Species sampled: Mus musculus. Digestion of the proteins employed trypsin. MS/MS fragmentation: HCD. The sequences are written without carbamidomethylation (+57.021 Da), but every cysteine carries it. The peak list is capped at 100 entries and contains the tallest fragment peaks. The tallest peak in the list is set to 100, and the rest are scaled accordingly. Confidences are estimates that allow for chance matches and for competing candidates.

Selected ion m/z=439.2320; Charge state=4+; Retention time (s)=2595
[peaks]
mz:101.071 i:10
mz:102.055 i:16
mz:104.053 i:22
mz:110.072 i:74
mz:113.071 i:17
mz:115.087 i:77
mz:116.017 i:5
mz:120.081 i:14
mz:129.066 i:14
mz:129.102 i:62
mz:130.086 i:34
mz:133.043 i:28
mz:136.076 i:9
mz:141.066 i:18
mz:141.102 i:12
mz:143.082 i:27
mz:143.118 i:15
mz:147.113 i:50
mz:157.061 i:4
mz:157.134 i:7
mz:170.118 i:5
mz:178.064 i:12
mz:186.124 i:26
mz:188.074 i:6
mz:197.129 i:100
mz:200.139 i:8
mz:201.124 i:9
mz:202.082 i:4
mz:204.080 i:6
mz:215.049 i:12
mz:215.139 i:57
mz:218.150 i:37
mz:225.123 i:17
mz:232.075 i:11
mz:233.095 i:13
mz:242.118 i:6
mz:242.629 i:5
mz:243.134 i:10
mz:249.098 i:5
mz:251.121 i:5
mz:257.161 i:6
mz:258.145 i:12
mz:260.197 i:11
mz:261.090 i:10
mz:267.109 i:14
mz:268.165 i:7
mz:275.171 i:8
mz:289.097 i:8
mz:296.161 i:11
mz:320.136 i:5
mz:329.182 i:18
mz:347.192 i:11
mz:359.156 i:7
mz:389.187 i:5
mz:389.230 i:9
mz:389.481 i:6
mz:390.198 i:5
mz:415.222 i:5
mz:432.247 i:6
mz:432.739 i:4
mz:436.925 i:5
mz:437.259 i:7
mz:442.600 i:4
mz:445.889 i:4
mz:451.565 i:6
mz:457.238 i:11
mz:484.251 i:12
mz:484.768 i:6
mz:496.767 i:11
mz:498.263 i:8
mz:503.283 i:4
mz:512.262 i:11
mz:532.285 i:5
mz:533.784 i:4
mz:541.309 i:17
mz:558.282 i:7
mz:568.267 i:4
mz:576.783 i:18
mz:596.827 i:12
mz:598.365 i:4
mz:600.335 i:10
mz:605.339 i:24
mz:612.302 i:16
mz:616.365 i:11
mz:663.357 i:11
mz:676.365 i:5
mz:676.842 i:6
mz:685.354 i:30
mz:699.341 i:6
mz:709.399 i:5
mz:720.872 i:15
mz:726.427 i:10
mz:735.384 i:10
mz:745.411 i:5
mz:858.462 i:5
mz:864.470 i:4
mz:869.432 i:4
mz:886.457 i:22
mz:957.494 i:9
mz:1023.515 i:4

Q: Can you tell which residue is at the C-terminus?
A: K, that is, lysine.

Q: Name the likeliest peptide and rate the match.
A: {"ELAACQLRISQHEAK": 0.99}

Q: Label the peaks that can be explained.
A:
- 147.113: y1
- 218.150: y2
- 347.192: y3
- 484.251: y4
- 242.629: y4^2+
- 699.341: y6
- 484.768: y8^2+
- 541.309: y9^2+
- 605.339: y10^2+
- 685.354: y11^2+
- 457.238: y11^3+
- 720.872: y12^2+
- 243.134: b2
- 129.102: y1-H2O
- 130.086: y1-NH3
- 200.139: y2-H2O
- 201.124: y2-NH3
- 329.182: y3-H2O
- 596.827: y10-NH3^2+
- 676.842: y11-NH3^2+
- 225.123: b2-H2O
- 296.161: b3-H2O
- 102.055: a1
- 215.139: a2
- 558.282: internal-CQLR
- 101.071: immonium Q
- 110.072: immonium H
- 133.043: immonium C(cam)

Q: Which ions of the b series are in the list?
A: b2.

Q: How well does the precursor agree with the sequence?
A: The theoretical value, m/z 439.2308, yields a relative error of +2.7 ppm.

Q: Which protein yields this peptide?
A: Kinesin-1 heavy chain (Kif5b, Q61768), residues 628 to 642.